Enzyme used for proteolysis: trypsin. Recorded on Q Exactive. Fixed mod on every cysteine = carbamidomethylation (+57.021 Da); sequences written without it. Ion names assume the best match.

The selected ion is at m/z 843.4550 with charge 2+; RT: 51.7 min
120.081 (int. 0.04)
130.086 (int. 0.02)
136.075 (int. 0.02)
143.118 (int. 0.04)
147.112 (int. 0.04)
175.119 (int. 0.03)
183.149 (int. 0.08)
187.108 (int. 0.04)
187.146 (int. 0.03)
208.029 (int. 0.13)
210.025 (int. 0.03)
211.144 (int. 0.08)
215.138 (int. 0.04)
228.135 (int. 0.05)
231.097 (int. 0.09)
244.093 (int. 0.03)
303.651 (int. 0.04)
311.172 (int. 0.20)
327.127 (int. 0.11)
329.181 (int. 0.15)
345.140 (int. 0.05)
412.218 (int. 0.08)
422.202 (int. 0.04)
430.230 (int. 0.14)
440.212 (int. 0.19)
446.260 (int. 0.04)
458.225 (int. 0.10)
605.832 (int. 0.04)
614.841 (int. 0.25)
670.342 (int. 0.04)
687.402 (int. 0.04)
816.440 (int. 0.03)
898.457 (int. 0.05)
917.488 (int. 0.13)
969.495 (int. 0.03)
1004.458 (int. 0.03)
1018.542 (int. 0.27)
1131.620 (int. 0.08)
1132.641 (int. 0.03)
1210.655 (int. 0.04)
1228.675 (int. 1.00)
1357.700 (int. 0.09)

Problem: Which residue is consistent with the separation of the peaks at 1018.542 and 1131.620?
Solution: Spacing 113.078 -> leucine or isoleucine (L/I), residue mass 113.084.

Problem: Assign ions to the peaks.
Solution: {"147.112": "y1 +K", "446.260": "y4 +DAL", "687.402": "y6 +QI", "816.440": "y7 +E", "917.488": "y8 +T", "1018.542": "y9 +T", "1131.620": "y10 +L", "1228.675": "y11 +P", "614.841": "y11²⁺", "1357.700": "y12 +E", "228.135": "b3 +GGI", "329.181": "b4 +T", "458.225": "b5 +E", "130.086": "y1-NH3", "1210.655": "y11-H2O", "605.832": "y11-H2O²⁺", "311.172": "b4-H2O", "440.212": "b5-H2O", "430.230": "a5", "183.149": "internal-PL-CO", "211.144": "internal-PL", "215.138": "internal-IT", "231.097": "internal-TE", "670.342": "internal-PLTTEQ"}

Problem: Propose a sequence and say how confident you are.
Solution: GGITEPLTTEQIDALK
Posterior probability: 99%

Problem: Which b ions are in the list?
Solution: b3, b4 and b5.